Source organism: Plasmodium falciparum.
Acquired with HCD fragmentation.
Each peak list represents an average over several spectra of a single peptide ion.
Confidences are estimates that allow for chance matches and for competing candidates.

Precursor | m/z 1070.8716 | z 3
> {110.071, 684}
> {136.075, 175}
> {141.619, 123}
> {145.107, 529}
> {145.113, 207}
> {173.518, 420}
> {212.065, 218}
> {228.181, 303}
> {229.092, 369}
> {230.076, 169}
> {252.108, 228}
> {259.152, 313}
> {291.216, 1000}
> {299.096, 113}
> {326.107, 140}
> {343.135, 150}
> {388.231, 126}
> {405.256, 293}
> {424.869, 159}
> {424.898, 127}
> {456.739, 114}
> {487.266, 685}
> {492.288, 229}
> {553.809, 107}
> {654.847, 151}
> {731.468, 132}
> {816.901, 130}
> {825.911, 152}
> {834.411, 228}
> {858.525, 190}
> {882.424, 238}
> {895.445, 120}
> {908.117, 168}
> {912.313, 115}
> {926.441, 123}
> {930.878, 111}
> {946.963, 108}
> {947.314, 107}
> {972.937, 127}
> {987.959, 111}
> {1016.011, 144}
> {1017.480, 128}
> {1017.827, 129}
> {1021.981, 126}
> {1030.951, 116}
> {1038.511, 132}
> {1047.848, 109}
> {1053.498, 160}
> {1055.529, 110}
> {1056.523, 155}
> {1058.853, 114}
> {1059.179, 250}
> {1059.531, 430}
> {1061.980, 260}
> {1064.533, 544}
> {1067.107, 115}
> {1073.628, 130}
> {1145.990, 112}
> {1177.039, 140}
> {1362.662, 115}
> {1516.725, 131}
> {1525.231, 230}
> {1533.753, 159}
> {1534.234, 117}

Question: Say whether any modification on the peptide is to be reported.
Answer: Yep: an iTRAQ 4-plex tag on the N-terminus, an iTRAQ 4-plex tag on K4, an iTRAQ 4-plex tag on K17 and an iTRAQ 4-plex tag on K23.

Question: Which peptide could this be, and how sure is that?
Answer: [+144.1021]-NLDK[+144.1021]VTNMNENNNNSNK[+144.1021]NNNSNK[+144.1021]
Estimated confidence: high

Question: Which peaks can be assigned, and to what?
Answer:
291.216,y1
487.266,b3
145.107,intact tag
259.152,b1
405.256,y2
882.424,y13++
492.288,y3
834.411,y6
858.525,b5
343.135,internal-NNN
1177.039,y18++
1073.628,b7
816.901,y12-NH3++
388.231,y2-NH3
895.445,b13++
1362.662,y20++
946.963,y14++
553.809,y7++

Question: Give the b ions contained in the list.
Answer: b1, b3, b5, b7 and b13.

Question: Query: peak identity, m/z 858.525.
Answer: m/z 858.525 represents b5, namely the first 5 residues (NLDKV), charge 1+.

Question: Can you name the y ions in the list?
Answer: y1, y2, y3, y6, y7, y13, y14, y18 and y20.